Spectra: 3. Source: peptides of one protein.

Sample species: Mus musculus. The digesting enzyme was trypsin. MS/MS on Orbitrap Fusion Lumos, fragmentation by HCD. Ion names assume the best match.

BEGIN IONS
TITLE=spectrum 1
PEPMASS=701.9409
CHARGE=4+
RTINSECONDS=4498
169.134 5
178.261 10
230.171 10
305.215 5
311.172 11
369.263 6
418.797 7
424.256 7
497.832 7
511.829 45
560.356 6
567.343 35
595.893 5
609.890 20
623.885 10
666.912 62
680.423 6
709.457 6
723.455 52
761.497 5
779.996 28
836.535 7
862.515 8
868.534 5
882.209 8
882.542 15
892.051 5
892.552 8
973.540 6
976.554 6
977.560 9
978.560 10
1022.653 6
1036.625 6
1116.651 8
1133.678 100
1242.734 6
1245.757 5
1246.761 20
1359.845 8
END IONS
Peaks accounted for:
ion	m/z
y4	761.50
y6 +FQ	1036.63
y7 +P	1133.68
y7^2+	567.34
y8 +I	1246.76
y8^2+	623.89
y9 +L	1359.85
y9^2+	680.42
y13^2+	892.05
b1^2+ +(tmtpro)-K(tmtpro)	369.26
b2^2+ +V	418.80
b4 +GE	1022.65
b4^2+	511.83
b5^2+ +P	560.36
b6^2+ +V	609.89
b7^2+ +N	666.91
b8^2+ +L	723.46
b9^2+ +L	780.00
b10^2+ +I	836.54
y7-17	1116.65
internal-PVN	311.17
internal-PVNL	424.26
internal-PFQGK(tmtpro)	862.52
whole tag	305.22
y13^2+ isotope	892.55
Shortlist: {"(tmtpro)-K(tmtpro)VGEPVNLLIPFQGK(tmtpro)PR": 0.99}

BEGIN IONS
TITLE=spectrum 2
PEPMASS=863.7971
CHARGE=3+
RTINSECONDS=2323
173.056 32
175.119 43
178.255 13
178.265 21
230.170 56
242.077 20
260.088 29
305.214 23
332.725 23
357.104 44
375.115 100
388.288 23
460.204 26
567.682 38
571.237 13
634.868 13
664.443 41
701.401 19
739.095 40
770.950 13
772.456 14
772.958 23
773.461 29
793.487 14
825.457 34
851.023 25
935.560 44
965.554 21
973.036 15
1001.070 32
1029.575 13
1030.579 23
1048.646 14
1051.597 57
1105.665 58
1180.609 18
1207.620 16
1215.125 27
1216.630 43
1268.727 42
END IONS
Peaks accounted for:
ion	m/z
y1 +R	175.12
y3 +GK(tmtpro)	664.44
y3^2+	332.73
y4 +E	793.49
y6 +AA	935.56
y7 +L	1048.65
y8 +G	1105.67
y9 +Y	1268.73
y9^2+	634.87
y10^2+ +K(tmtpro)	851.02
y12^2+ +ND	965.55
y13^2+ +A	1001.07
y14^2+ +T	1051.60
y18^3+	825.46
b2 +DG	173.06
b3 +S	260.09
b4 +D	375.12
b3-18	242.08
b4-18	357.10
b6-18	571.24
whole tag	305.21
Shortlist: {"DGSDITANDK(tmtpro)YGLAAEGK(tmtpro)R": 0.99}

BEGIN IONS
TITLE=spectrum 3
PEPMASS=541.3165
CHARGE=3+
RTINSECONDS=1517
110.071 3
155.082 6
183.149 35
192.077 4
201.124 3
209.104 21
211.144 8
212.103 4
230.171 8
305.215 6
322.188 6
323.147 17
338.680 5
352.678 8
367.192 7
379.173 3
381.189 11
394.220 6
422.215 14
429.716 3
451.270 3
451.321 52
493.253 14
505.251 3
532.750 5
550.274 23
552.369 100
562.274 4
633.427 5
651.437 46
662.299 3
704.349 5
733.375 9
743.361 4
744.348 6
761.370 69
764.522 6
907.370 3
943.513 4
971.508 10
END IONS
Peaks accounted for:
ion	m/z
y1 +K(tmtpro)	451.32
y2 +T	552.37
y3 +V	651.44
y4 +I	764.52
b2 +AH	209.10
b3 +N	323.15
b4 +V	422.22
b5 +A	493.25
b6 +G	550.27
b8 +PG	704.35
b8^2+	352.68
b9 +G	761.37
b9^2+	381.19
b10^2+ +P	429.72
b11 +I	971.51
y3-18	633.43
b9-18	743.36
b9-17	744.35
a4	394.22
a9	733.38
a11	943.51
internal-GP	155.08
internal-PI-28	183.15
internal-VT	201.12
internal-PI	211.14
internal-GPG	212.10
immonium H	110.07
whole tag	305.22
Shortlist: {"AHNVAGPGGPIVTK(tmtpro)": 0.99}

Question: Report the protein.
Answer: Myosin-binding protein C, cardiac-type (Mybpc3, O70468).

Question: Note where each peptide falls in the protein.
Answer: DGSDITANDKYGLAAEGKR (45-63), AHNVAGPGGPIVTK (942-955), KVGEPVNLLIPFQGKPR (982-998).

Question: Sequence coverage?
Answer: Coverage by residue: 50 of 1270 (4%).